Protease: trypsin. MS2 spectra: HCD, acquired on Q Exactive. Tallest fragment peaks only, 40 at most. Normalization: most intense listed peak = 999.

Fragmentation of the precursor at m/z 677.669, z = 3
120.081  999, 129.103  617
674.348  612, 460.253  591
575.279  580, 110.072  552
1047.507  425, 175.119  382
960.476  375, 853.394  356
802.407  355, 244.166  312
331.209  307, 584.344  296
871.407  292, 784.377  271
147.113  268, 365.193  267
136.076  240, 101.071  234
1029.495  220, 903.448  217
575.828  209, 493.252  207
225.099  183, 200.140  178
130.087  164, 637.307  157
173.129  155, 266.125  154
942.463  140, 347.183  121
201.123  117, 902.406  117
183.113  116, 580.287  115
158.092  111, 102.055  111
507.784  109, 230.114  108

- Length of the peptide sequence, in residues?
  It contains 19 residues.

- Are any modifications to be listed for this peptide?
  No, there is none to report.

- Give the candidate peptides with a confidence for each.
  NLHQSGFSLSGTQVDEGVR
Confidence: secure
Alternatives: none

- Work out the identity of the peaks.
  - 101.071: Q immonium
- 102.055: E immonium
- 110.072: H immonium
- 120.081: F immonium
- 158.092: y1-NH3
- 173.129: SL-CO internal
- 175.119: y1
- 183.113: SL-H2O internal
- 200.140: a2
- 201.123: SL internal
- 230.114: TQ internal
- 266.125: HQ internal
- 331.209: y3
- 347.183: b3-H2O
- 365.193: b3
- 460.253: y4
- 493.252: b4
- 575.279: y5
- 580.287: b5
- 637.307: b6
- 674.348: y6
- 784.377: b7
- 802.407: y7
- 853.394: b8-H2O
- 871.407: b8
- 903.448: y8
- 942.463: y9-H2O
- 960.476: y9
- 1029.495: y10-H2O
- 1047.507: y10

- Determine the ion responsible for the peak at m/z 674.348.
  What appears at m/z 674.348 is y6, namely the last 6 residues (VDEGVR), charge 1+.

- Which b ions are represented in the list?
  b3, b4, b5, b6, b7 and b8.

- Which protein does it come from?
  Dihydropyrimidinase-related protein 3 (DPYSL3, Q14195), residues 532 to 550.

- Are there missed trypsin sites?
  No missed sites.